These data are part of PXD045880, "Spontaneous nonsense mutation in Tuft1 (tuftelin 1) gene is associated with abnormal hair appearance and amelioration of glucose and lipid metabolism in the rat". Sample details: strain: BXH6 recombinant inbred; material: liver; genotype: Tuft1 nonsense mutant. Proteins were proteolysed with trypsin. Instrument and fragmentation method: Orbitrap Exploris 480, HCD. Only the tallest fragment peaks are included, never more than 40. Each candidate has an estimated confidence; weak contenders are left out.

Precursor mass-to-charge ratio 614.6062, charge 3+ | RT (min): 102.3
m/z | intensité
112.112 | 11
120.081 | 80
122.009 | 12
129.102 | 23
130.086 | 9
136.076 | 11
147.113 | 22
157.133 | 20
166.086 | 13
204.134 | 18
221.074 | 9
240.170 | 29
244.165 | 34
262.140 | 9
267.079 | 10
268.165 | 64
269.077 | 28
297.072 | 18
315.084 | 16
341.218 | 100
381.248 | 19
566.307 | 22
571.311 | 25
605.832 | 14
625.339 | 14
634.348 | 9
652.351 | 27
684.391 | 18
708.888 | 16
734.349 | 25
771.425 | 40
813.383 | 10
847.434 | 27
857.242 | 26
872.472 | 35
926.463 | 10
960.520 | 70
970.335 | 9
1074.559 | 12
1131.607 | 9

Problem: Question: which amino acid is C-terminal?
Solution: Lysine [K].

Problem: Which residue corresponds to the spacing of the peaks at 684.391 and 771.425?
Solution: They sit 87.034 apart, and that matches serine (S) (residue mass 87.032).

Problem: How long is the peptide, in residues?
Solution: 17 residues in total.

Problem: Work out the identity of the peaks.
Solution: 147.113 = y1+ | 244.165 = y2+ | 341.218 = y3+ | 571.311 = y5+ | 684.391 = y6+ | 771.425 = y7+ | 872.472 = y8+ | 634.348 = y13++ | 297.072 = b2+ | 857.242 = b8+ | 970.335 = b9+ | 129.102 = y1-H2O+ | 130.086 = y1-NH3+ | 625.339 = y13-H2O++ | 269.077 = a2+ | 120.081 = Imm-F

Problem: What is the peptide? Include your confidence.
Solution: FC[Methylthio]C[Methylthio]EPAGGLTSLTEPPK
Conf.: 99%

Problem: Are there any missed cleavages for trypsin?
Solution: The peptide contains none.

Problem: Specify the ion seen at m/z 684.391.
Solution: m/z 684.391 is assigned as y6+, that is, the last 6 residues (LTEPPK), charge 1+.